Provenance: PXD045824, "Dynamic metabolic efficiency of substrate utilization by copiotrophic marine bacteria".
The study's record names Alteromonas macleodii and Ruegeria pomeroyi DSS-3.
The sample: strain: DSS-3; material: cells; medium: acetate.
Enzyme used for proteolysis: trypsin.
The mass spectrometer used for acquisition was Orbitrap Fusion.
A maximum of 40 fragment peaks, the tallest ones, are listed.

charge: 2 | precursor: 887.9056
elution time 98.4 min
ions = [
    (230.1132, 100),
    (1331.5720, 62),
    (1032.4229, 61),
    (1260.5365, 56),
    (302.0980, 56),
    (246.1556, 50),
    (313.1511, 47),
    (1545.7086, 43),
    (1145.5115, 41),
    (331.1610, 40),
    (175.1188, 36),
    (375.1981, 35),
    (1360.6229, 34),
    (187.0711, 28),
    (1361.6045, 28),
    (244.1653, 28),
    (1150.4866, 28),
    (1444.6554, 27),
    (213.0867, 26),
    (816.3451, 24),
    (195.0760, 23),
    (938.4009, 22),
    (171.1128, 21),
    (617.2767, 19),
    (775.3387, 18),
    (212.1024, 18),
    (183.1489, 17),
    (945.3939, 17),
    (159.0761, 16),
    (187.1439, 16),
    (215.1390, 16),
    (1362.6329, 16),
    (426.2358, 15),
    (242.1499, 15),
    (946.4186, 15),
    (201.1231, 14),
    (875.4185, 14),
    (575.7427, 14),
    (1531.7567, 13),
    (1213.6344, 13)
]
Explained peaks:
mz,ion
175.1188,y1+ +R
246.1556,y2+ +A
375.1981,y3+ +E
816.3451,y6+ +YYD
945.3939,y7+ +E
1032.4229,y8+ +S
1145.5115,y9+ +L
1260.5365,y10+ +D
1331.5720,y11+ +A
1444.6554,y12+ +L
1545.7086,y13+ +T
230.1132,b2+ +TQ
331.1610,b3+ +T
212.1024,b2-H2O+
213.0867,b2-NH3+
313.1511,b3-H2O+
426.2358,b4-H2O+
159.0761,AD-CO internal
187.0711,AD internal
187.1439,TL-CO internal
201.1231,LS internal
215.1390,TL internal
Possible sequences:
  TQTLADLSEYYDEAR [99%]
Calculated monoisotopic mass: 1773.8057 Da
Precursor error: -5.1 ppm
Share of listed intensity explained: 67%
Bonds covered: 11 of 14
Measured neutral mass: 1773.797 Da
Stretches of unproven order: T1-Q2, Y10-D12